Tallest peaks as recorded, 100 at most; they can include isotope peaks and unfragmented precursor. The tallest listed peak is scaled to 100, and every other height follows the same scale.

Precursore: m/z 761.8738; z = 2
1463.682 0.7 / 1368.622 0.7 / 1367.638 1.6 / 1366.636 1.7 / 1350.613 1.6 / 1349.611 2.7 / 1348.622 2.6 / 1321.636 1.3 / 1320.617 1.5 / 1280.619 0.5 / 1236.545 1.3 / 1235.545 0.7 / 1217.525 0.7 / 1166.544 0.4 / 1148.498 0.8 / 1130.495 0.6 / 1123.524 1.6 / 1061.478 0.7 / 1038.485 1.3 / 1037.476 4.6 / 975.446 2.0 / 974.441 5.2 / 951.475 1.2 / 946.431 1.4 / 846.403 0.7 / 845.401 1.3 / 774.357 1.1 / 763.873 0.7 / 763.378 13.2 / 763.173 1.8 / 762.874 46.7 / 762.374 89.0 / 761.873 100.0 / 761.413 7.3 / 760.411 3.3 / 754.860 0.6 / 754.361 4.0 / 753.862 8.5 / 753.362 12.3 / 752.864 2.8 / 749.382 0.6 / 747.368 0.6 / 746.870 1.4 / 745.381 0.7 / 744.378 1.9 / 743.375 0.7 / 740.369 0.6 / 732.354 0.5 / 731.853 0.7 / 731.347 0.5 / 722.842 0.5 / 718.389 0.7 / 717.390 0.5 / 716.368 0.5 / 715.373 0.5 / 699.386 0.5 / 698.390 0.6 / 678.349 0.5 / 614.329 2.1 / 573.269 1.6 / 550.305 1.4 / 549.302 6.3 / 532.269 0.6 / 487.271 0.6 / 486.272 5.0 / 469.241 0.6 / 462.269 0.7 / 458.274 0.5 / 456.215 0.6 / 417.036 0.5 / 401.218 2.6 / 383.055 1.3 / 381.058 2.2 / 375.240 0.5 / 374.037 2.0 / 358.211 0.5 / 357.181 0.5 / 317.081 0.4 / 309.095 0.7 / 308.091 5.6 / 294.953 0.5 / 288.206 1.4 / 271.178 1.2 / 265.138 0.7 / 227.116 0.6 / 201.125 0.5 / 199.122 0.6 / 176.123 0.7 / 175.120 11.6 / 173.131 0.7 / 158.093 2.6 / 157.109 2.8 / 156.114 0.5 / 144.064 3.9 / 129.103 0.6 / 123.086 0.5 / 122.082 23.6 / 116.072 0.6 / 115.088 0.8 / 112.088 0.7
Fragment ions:
imm(R-NH3)	112.09
y1-H2O	157.11
y1-NH3	158.09
internal SI-CO	173.13
y1	175.12
y1+i	176.12
internal SI	201.13
b2-NH3	227.12
y2-NH3	271.18
y2	288.21
y3-NH3	358.21
y3	375.24
a4	458.27
y4	462.27
b4-NH3	469.24
b4	486.27
b4+i	487.27
y5-NH3	532.27
y5	549.30
y5+i	550.31
b5	614.33
y6	678.35
y7	749.38
precursor-H2O^2	752.86
precursor-NH3^2	753.36
precursor-NH3^2+i	753.86
precursor-NH3^2+2i	754.36
precursor-NH3^2+3i	754.86
precursor^2	761.87
precursor^2+i	762.37
precursor^2+2i	762.87
precursor^2+3i	763.38
b6	774.36
b7	845.40
b7+i	846.40
b8	974.44
b8+i	975.45
y9	1037.48
y9+i	1038.49
b9	1061.48
b10-H2O	1130.50
b10	1148.50
b11-H2O	1217.53
b11	1235.55
b12	1348.62
y12-NH3	1349.61
y12-NH3+i	1350.61
y12	1366.64
y12+i	1367.64
Putative peptide: RSIEQC[+57.0215]AESSSLR
ID confidence: 99%
Could also be: none
Modifications: carbamidomethylation on C6
Chemical formula: C59H103N21O24S
Error: +8.2 ppm
Matched intensity: 80%
Bonds covered: 10 of 12
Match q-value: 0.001
Precursor neutral mass: 1521.733 Da
Termini: one end was not made by the enzyme
Residues whose order the peaks leave open: S2-E4

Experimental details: Organisms in this study: Ixodes scapularis and Oryctolagus cuniculus. The study identifies proteins forming the inner core layer of Ixodes scapularis attachment cement, aiming to find targets whose disruption would prevent tick feeding. Cement was isolated by laser-capture microdissection from cryosections of rabbit skin biopsies at sites where adult female ticks had been attached for 6 h or 24 h, and proteins were identified by LC-MS/MS, with unfed tick mouthparts used for comparison. Laser-captured cement from skin cryosections extracted in urea buffer, reduced (TCEP), alkylated (iodoacetamide), trypsin-digested in solution; nanoflow reversed-phase C18 LC-MS/MS on Easy NanoLC II with Q Exactive, searched against tick and rabbit proteins. For digestion, trypsin was used. The instrument in this experiment was Q Exactive HF.